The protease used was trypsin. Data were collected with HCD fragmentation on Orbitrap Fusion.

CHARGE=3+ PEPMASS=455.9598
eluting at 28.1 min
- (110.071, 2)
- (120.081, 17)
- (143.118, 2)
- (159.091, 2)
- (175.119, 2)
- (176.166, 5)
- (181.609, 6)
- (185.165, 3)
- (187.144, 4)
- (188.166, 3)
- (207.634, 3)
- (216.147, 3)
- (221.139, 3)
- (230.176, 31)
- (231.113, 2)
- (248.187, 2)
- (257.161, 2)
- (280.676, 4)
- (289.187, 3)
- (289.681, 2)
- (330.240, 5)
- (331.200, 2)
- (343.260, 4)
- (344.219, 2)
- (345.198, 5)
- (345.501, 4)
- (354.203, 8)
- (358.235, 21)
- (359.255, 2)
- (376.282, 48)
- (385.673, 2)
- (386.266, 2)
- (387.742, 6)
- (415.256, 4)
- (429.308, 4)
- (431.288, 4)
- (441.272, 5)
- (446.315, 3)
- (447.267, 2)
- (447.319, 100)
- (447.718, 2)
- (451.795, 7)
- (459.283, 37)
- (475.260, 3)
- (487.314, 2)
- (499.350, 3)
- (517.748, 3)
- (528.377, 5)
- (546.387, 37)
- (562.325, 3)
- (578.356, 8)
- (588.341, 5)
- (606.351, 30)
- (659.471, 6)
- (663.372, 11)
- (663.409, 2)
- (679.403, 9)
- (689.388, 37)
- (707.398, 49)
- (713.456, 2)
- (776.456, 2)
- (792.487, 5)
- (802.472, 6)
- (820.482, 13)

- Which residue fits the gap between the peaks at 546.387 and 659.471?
  The step is 113.084; leucine or isoleucine (L/I) has residue mass 113.084 and matches it.

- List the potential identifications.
  1. (tmt)-QTFTLVAK(tmt) (99%)

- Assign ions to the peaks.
  - Imm-F, 120.081
- y4^2, 330.240
- b1, 358.235
- y1-17, 359.255
- y1, 376.282
- y2-18, 429.308
- a2, 431.288
- b2-18, 441.272
- y2, 447.319
- b2, 459.283
- y3-18, 528.377
- y3, 546.387
- a3, 578.356
- b3-18, 588.341
- b3, 606.351
- y4, 659.471
- a4, 679.403
- b4-18, 689.388
- b4, 707.398
- a5, 792.487
- b5-18, 802.472
- b5, 820.482

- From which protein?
  Thiol peroxidase (tpx, P0A864), residues 26 to 33.

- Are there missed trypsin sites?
  None.